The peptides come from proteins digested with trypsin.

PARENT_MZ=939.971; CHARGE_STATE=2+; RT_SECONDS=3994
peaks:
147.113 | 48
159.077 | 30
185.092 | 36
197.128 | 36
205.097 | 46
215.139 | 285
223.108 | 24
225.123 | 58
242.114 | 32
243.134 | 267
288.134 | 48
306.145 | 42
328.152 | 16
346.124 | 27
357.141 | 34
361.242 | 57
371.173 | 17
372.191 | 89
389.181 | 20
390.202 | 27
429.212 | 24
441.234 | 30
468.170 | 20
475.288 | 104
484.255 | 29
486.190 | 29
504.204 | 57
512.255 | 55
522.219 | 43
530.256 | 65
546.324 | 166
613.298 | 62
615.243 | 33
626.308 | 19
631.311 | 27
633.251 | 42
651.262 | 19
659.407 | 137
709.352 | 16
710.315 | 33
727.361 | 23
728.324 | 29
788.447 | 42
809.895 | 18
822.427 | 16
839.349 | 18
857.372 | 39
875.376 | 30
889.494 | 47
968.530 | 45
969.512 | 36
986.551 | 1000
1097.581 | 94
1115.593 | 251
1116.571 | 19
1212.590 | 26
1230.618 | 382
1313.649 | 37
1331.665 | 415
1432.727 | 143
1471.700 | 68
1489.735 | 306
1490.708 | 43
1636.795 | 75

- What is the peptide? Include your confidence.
  ELFGTTDEPTELANTIK
Certainty: 99%

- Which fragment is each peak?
  y1 = 147.113, int(GT) = 159.077, int(FG) = 205.097, a2 = 215.139, b2-H2O = 225.123, b2 = 243.134, int(FGT-H2O) = 288.134, int(FGT) = 306.145, int(EPT) = 328.152, int(TDE) = 346.124, y3 = 361.242, b3-H2O = 372.191, b3 = 390.202, b4-H2O = 429.212, int(PTEL) = 441.234, y4 = 475.288, b5-H2O = 530.256, y5 = 546.324, b6-H2O = 631.311, y6 = 659.407, y7 = 788.447, y15-H2O++ = 809.895, b8-H2O = 875.376, y8 = 889.494, y9 = 986.551, y10-H2O = 1097.581, y10 = 1115.593, y11 = 1230.618, y12-H2O = 1313.649, y12 = 1331.665, y14 = 1489.735, y15 = 1636.795

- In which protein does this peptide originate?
  U2 small nuclear ribonucleoprotein A' (SMACR_04749, A0A8S9A161), residues 158 to 174.

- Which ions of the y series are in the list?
  y1, y3, y4, y5, y6, y7, y8, y9, y10, y11, y12, y14 and y15.